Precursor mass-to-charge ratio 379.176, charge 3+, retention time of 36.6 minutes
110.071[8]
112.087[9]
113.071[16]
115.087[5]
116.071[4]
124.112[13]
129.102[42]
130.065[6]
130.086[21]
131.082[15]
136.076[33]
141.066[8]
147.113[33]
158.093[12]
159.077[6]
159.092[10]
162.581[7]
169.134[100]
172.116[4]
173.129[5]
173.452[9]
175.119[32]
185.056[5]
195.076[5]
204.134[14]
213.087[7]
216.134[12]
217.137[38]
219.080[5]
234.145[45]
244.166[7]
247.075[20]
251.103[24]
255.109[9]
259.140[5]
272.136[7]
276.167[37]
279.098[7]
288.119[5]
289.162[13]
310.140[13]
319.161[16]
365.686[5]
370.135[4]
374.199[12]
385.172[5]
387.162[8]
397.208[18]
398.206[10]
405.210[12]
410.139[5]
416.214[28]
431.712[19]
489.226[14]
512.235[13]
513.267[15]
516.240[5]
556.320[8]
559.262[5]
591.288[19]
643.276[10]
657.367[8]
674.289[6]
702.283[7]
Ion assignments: 175.119 y1, 276.167 y2, 405.210 y3, 591.288 y4, 374.199 y5^2, 431.712 y6^2, 489.226 y7^2, 159.077 b2, 158.093 y1-NH3, 259.140 y2-NH3, 365.686 y5-NH3^2, 141.066 b2-H2O, 131.082 a2, 387.162 int DDR, 112.087 Imm-R-NH3, 159.092 Imm-W
Matches:
  GTDDRWETR (confident)
Mods: none; Elemental formula: C46H70N16O18; Theoretical neutral mass: 1134.5054 Da; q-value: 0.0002; Residues whose order the peaks leave open: G1-T2

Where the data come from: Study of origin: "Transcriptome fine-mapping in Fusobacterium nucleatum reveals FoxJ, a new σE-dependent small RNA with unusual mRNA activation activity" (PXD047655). Material from Fusobacterium nucleatum subsp. nucleatum ATCC 23726 was analysed. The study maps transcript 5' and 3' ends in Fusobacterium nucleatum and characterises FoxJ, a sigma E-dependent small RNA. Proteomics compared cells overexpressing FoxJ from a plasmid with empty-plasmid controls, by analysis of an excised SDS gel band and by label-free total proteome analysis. Recorded for this sample: strain: ATCC 23726; material: cells; genome: NZ_CP028109.1. Peptides were produced with trypsin as the protease. Recorded with HCD fragmentation (instrument: Orbitrap Fusion).